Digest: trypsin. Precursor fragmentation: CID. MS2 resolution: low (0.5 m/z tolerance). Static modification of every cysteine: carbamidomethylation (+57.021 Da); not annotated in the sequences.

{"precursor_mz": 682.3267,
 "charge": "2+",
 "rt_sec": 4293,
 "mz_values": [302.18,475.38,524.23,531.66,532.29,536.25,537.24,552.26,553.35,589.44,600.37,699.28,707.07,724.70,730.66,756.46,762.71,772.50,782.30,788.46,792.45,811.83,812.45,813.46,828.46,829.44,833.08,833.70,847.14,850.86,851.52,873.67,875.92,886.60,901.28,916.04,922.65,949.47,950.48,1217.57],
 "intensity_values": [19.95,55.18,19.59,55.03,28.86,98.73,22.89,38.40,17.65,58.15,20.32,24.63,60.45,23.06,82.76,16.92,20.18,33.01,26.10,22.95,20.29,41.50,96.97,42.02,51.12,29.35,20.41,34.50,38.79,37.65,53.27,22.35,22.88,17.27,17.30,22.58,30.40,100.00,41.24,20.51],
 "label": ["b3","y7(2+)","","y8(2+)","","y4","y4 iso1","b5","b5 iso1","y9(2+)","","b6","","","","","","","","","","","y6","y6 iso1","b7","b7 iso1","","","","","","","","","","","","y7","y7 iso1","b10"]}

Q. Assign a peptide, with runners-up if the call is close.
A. {"VSDIHFEPYEK": "confident, 99%"}

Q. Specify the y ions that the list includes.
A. y4, y6, y7, y8 and y9.

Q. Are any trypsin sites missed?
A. No.

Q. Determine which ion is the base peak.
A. Ion: y7. m/z: 949.47. Corresponds to the last 7 residues (HFEPYEK), charge 1+.

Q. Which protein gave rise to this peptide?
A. Type II secretion system protein GspE (AZI85_12685, A0A150WBC5, Bdellovibrio bacteriovorus), residues 198 to 208; it is shared, with other genes numbering 3.